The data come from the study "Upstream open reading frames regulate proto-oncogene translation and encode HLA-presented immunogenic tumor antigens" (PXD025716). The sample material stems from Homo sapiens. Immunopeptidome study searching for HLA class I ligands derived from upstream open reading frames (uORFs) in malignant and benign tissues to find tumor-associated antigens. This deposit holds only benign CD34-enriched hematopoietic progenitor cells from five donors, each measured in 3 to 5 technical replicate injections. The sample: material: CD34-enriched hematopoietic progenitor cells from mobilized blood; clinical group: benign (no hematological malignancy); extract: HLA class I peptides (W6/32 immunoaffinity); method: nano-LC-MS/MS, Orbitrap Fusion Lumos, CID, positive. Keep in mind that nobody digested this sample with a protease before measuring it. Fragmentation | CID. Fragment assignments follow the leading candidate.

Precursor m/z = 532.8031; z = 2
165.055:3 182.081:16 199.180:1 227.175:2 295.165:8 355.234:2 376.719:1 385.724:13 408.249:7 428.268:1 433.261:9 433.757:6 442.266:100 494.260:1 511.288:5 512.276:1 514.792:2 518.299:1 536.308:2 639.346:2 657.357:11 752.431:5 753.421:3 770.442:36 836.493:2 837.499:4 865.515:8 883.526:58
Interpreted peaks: 182.081 y1; 295.165 y2; 408.249 y3; 536.308 y4; 657.357 b6; 770.442 b7; 883.526 b8; 518.299 y4-18; 511.288 b5-18; 512.276 b5-17; 639.346 b6-18; 752.431 b7-18; 753.421 b7-17; 865.515 b8-18; 199.180 internal-LL-28; 227.175 internal-LL; 355.234 internal-QLL
Candidate: QLTSVQLLY
Assignment confidence: firm, 98%
Modified residues: none
Molecular formula: C49H81N11O15
Matched intensity: 54%
Bonds covered: 4 of 8
Species: Homo sapiens
Neutral mass: 1063.592 Da
Residues the ladder does not order: Q1-V5